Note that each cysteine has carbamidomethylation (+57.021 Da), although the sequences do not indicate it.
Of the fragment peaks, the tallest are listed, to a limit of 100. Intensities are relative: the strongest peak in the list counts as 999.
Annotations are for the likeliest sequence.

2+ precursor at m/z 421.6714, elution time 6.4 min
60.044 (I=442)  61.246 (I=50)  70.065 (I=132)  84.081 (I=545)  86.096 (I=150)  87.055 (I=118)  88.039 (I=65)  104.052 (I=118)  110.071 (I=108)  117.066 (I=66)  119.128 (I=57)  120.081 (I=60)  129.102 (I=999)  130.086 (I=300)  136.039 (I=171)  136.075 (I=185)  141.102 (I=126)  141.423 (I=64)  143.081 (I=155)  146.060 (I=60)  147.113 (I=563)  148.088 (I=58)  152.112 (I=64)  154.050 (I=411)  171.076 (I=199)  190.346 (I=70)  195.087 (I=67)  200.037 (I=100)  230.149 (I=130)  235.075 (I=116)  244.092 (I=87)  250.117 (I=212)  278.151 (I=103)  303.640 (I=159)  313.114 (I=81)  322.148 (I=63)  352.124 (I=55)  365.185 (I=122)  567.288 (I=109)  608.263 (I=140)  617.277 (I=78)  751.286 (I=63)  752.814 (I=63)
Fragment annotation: y1 +K (147.113); y2 +M (278.151); y3 +S (365.185); y5 +NE (608.263); b2 +SM[Oxidation] (235.075); y1-H2O (129.102); y1-NH3 (130.086); b2-CH4SO (171.076); a1 (60.044); immonium K-NH3 (84.081); immonium N (87.055); immonium M (104.052)
Proposed peptide: SM[Oxidation]NESMK
Estimated confidence: 95%
Also possible: -
Molecular formula: C31H55N9O14S2 | Mass error: -3.3 ppm | Intensity explained: 53% | Bond coverage: 4 of 6 | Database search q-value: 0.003 | Order not fixed by the main ion series: S1-M2, N3-E4

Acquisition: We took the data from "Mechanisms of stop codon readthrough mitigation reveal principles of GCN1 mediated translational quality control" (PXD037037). Species in the dataset: Caenorhabditis elegans and Homo sapiens. The digestion used trypsin. Acquisition details: instrument Q Exactive HF, fragmentation HCD.